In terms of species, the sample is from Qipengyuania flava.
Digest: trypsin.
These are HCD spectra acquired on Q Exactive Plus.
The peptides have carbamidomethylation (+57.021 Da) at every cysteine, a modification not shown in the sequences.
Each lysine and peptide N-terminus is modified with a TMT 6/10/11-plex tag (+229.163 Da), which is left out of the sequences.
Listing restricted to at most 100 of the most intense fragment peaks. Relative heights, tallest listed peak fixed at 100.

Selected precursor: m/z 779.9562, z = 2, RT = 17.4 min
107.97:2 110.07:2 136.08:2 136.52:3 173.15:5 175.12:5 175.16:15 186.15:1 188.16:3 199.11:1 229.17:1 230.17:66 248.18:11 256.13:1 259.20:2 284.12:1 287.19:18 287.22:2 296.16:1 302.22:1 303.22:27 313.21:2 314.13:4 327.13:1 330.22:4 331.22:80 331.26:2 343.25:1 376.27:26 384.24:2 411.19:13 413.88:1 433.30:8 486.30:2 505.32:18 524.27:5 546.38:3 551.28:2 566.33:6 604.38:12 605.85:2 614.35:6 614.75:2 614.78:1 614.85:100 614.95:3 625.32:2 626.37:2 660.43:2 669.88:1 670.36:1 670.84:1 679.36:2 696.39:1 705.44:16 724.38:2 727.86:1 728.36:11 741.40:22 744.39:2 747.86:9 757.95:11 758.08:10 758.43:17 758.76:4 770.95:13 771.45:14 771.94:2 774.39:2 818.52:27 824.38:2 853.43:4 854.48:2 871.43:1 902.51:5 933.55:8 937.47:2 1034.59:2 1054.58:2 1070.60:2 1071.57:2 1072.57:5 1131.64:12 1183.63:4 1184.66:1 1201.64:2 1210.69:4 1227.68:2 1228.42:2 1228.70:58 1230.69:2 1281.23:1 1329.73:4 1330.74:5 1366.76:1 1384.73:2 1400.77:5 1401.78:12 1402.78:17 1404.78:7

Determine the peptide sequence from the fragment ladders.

The precursor has m/z 779.9562 and charge 2+, which gives a neutral mass of 1557.898 Da.

y-ion ladder, read starting at the C-terminus, from H2O plus a proton (19.018):
y1 376.27: +357.25 = K(+229.16)
y2 505.32: +129.05 = E
y3 604.38: +99.06 = V
y4 705.44: +101.06 = T
y5 818.52: +113.08 = L/I
y6 933.55: +115.03 = D
y7 1034.59: +101.04 = T
y8 1131.64: +97.05 = P
y9 1228.70: +97.06 = P
Remaining mass between the last y ion and MH+: 330.21 = T with the terminal +229.16

b series | from N-terminus | start H+ (1.007):
b1 331.22: +330.21 = T with the terminal +229.16
b ion 626.37: +295.15 = an unread stretch
b ion 741.40: +115.03 = D
b ion 854.48: +113.08 = L/I
b ion 1183.63: +329.15 = an unread stretch
Going from the last b ion to the whole peptide (MH+ minus water): 357.26 = K(+229.16)

Sequence matched: TPPTDLTVEK (theoretical mass 1557.902 Da). The steps do not tell L from I, so the letters chosen there are not shown by the ladders.

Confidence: high
Ion assignments:
y1+ 376.27
y2+ 505.32
y3+ 604.38
y4+ 705.44
y5+ 818.52
y6+ 933.55
y7+ 1034.59
y8+ 1131.64
y8++ 566.33
y9+ 1228.70
y9++ 614.85
b1+ 331.22
b4+ 626.37
b5+ 741.40
b6+ 854.48
b9+ 1183.63
y9-H2O+ 1210.69
y9-H2O++ 605.85
a1+ 303.22
p-H2O++ 770.95
p-NH3++ 771.45
int PT 199.11
int PPT 296.16
int PTD 314.13
int PPTD 411.19
int PPTDL 524.27
int PPTDLT 625.32
cleaved tag 230.17